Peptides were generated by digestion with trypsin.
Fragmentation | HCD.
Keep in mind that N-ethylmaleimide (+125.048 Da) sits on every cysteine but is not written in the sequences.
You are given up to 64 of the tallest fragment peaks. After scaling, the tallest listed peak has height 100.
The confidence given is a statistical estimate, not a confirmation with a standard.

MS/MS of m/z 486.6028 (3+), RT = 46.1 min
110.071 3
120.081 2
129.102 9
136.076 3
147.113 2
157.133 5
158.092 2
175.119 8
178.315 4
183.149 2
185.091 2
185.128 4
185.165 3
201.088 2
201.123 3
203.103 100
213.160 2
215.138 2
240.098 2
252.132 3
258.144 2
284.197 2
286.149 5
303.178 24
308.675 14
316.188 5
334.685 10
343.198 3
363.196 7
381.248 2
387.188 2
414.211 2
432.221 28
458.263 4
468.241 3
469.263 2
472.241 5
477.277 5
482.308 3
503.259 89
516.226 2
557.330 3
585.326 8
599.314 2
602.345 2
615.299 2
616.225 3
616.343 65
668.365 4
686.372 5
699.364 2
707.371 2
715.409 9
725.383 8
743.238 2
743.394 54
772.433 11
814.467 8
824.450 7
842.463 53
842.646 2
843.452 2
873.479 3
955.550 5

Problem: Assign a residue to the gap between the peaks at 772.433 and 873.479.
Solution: The gap equals 101.046 and corresponds to threonine (T), which has a residue mass of 101.048.

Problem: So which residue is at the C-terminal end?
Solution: That is arginine (R).

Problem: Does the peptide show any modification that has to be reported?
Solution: None.

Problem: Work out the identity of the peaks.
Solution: 175.12 y1 +R; 303.18 y2 +Q; 432.22 y3 +E; 503.26 y4 +A; 252.13 y4++; 616.34 y5 +I; 308.68 y5++; 715.41 y6 +V; 772.43 y7 +G; 873.48 y8 +T; 343.20 b3 +KVD; 472.24 b4 +E; 585.33 b5 +L; 686.37 b6 +T; 743.39 b7 +G; 842.46 b8 +V; 955.55 b9 +I; 158.09 y1-NH3; 286.15 y2-NH3; 414.21 y3-H2O; 599.31 y5-NH3; 668.37 b6-H2O; 334.69 b6-H2O++; 725.38 b7-H2O; 363.20 b7-H2O++; 824.45 b8-H2O; 557.33 a5; 814.47 a8; 157.13 int(IA-CO); 185.13 int(IA); 185.17 int(VI-CO); 201.09 int(AE); 213.16 int(VI); 215.14 int(LT); 258.14 int(TGV); 284.20 int(VIA)

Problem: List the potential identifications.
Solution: KVDELTGVIAEQR, 99%

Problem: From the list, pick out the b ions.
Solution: b3, b4, b5, b6, b7, b8 and b9.

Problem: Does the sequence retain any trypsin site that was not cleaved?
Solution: 1 skipped, after K1.

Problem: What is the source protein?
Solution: 60S ribosomal protein L36 (FGENESH: predicted gene_11.77, A0A061B474, Rhodotorula toruloides), residues 86 to 98.

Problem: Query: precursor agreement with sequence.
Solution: Error -1.4 ppm vs. calculated m/z 486.6035.